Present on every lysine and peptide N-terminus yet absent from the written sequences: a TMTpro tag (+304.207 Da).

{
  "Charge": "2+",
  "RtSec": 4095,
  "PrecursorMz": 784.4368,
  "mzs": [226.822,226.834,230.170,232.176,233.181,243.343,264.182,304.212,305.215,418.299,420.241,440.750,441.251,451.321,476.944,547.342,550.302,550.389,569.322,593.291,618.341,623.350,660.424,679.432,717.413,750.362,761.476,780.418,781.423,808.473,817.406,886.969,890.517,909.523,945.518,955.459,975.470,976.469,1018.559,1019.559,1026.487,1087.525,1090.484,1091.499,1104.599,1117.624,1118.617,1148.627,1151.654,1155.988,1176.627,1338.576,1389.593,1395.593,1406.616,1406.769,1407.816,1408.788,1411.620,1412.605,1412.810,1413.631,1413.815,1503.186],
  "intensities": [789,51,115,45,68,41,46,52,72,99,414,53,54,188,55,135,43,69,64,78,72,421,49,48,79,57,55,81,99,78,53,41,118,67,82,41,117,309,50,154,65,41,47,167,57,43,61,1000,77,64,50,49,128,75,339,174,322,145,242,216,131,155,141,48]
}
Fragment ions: [(623.350, "y5"), (1148.627, "y10"), (420.241, "b1 +D"), (618.341, "b3 +PT"), (717.413, "b4 +V"), (945.518, "b6 +LD"), (1117.624, "b8 +AT"), (305.215, "tag ion")]
Candidate peptides:
#1 DPTVLDATIYR, probability 95%
Modified residues: only the fixed ones | Explained intensity: 26% | Bonds covered: 5 of 10 | From protein: Uncharacterized protein (Bd2463, Q6MKD6) | Protein positions: 158-168 | Measured neutral mass: 1566.859 Da | Order not shown by the fragments: P2-T3, L5-D6, A7-T8, I9-R11
Probable co-eluting peptide: LELTEEVK, charge 2, m/z 784.97; its peaks: y1 451.321, b2 547.342, y2 550.389, b3 660.424, y3 679.432, b4 761.476, y4 808.473, b5 890.517, y5 909.523, b6 1019.559, y7 1151.654

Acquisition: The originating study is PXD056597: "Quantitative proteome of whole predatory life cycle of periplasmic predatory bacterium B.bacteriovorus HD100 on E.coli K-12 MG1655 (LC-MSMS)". Organism of origin: Bdellovibrio bacteriovorus HD100. Conditions of this sample: strain: HD100 and K-12 MG1655; material: cell pellet; genotype: wild type; medium: Ca/HEPES buffer. Protein cleavage by trypsin. Acquired on Orbitrap Fusion Lumos.